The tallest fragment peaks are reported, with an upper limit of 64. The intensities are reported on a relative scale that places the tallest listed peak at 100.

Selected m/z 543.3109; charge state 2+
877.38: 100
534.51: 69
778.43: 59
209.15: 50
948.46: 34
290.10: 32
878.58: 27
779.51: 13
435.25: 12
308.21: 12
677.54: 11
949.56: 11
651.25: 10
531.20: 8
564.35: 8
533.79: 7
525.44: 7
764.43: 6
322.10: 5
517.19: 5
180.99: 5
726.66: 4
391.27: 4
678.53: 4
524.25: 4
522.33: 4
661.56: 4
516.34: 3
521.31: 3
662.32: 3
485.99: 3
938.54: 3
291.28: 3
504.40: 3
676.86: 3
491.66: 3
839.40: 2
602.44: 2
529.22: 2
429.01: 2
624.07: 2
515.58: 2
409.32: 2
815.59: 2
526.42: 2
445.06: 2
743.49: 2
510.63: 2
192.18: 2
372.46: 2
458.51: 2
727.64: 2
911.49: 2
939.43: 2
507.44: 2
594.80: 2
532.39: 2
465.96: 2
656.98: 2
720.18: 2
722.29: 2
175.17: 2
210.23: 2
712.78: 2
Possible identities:
- HAVTLELFR: very high, 99%
Molecular formula: C50H80N14O13
Theoretical neutral mass: 1084.6029 Da
Share of listed intensity explained: 81%
Backbone bonds with an ion: 7 of 8
Protein: Os06g0160200 protein (Os06g0160200, Q9XIY6)
Position in protein: 277-285
Neutral mass: 1084.607 Da
Order taken from the database: F8-R9
Assignments:
y2+: 322.10
y3+: 435.25
y4+: 564.35
y5+: 677.54
y6+: 778.43
y7+: 877.38
y8+: 948.46
b2+: 209.15
b3+: 308.21
b4+: 409.32
b5+: 522.33
b6+: 651.25
b7+: 764.43
b3-H2O+: 290.10
b4-H2O+: 391.27
b5-H2O+: 504.40
a2+: 180.99
prec-H2O++: 534.51
y5+ isotope: 678.53
y6+ isotope: 779.51
y7+ isotope: 878.58
y8+ isotope: 949.56

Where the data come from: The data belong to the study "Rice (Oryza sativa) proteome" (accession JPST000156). Sample organism: Oryza sativa. Experimental condition: material: undifferentiated cultured cells; extract: tryptic digest; fraction: IEF fraction 4. Proteins were cut into peptides with trypsin. What were the spectra measured on? LTQ Orbitrap. Fragment m/z values are accurate only to about 0.5.